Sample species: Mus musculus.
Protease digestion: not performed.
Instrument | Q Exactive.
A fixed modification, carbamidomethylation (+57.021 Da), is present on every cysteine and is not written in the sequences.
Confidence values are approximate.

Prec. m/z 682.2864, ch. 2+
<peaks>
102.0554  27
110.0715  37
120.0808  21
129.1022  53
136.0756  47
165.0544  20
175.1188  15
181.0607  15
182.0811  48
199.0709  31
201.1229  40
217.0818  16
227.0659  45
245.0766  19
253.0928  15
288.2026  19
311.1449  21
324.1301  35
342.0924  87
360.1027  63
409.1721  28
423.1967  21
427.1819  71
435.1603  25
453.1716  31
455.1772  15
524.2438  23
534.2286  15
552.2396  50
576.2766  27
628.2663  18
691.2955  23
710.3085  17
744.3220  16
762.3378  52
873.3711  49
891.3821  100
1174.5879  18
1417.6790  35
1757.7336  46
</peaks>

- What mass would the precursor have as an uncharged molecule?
  The m/z less the proton mass (1.00728), all multiplied by 2, is 1362.558 Da.

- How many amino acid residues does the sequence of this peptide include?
  Peptide length = 12 residues.

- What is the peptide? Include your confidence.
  {"EDDIEADHVGTY": 0.99}

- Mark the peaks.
  182.0811 -> y1, 576.2766 -> y5, 691.2955 -> y6, 762.3378 -> y7, 891.3821 -> y8, 245.0766 -> b2, 360.1027 -> b3, 744.3220 -> y7-H2O, 873.3711 -> y8-H2O, 227.0659 -> b2-H2O, 342.0924 -> b3-H2O, 455.1772 -> b4-H2O, 102.0554 -> a1, 217.0818 -> a2, 253.0928 -> internal DH, 324.1301 -> internal ADH, 423.1967 -> internal ADHV, 453.1716 -> internal EADH, 110.0715 -> Imm-H, 136.0756 -> Imm-Y

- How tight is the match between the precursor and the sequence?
  From the calculated m/z, 682.2861, an error of +0.5 ppm follows.

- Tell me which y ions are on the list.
  y1, y5, y6, y7 and y8.

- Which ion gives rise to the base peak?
  m/z 891.3821 is due to y8, that is, the last 8 residues (EADHVGTY), charge 1+.